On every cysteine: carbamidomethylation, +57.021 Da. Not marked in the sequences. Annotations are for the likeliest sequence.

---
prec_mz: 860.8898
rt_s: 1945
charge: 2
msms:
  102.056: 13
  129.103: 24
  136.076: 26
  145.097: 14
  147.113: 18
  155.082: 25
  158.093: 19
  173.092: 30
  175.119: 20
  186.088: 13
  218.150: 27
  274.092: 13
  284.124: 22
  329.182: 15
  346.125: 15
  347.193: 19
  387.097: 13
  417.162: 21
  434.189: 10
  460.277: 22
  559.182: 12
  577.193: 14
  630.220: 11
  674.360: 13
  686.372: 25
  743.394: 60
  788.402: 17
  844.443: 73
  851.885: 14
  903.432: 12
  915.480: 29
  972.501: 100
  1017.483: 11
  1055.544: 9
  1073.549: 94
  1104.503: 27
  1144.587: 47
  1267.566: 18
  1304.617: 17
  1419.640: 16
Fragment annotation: 147.113 = y1 | 218.150 = y2 | 347.193 = y3 | 460.277 = y4 | 686.372 = y6 | 743.394 = y7 | 844.443 = y8 | 915.480 = y9 | 972.501 = y10 | 1073.549 = y11 | 1144.587 = y12 | 1304.617 = y13 | 1419.640 = y14 | 173.092 = b2 | 417.162 = b4 | 577.193 = b5 | 129.103 = y1-H2O | 329.182 = y3-H2O | 1055.544 = y11-H2O | 155.082 = b2-H2O | 284.124 = b3-H2O | 559.182 = b5-H2O | 630.220 = b6-H2O | 145.097 = a2 | 851.885 = prec-H2O++ | 346.125 = internal TED | 102.056 = E immonium
Suggested sequence: ATEDCATGATGPELEAK
Match probability: 99%
PTMs: only the fixed ones | Molecular formula: C69H113N19O30S | Share of listed intensity explained: 79% | Bond coverage: 14 of 16 | Protein: Paralemmin-3 (PALM3, A6NDB9) | Species: Homo sapiens | Measured neutral mass: 1719.765 Da | Order not fixed by the main ion series: A1-T2, P12-E13

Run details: The analysed material came from Homo sapiens. Digest: trypsin. Tandem mass spectra were obtained by HCD.